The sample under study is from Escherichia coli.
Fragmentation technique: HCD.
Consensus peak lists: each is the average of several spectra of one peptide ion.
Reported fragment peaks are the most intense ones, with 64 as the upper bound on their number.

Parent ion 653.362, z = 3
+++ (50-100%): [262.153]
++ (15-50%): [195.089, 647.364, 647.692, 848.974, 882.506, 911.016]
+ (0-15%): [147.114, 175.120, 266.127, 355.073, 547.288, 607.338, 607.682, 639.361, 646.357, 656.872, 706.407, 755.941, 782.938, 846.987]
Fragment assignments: [(175.120, "y1+ +R"), (262.153, "y2+ +S"), (547.288, "y5+ +VAD"), (646.357, "y6+ +V"), (782.938, "y13++"), (846.987, "y14++ +K"), (882.506, "y15++ +A"), (911.016, "y16++ +G"), (607.682, "y16+++"), (195.089, "b2+ +HG"), (266.127, "b3+ +A"), (607.338, "b10++"), (656.872, "b11++ +V"), (706.407, "b12++ +V"), (755.941, "b13++ +V"), (848.974, "b15++ +AD"), (647.364, "precursor-H2O+++"), (647.692, "precursor-NH3+++")]
Peptide call: HGAKKRPFYQVVVADSR
P(correct): 0.99
PTMs: none; Intensity explained: 95%; Backbone bonds with an ion: 10 of 16; Source protein: Small ribosomal subunit protein bS16 (rpsP, P0A7T3); Species: Escherichia coli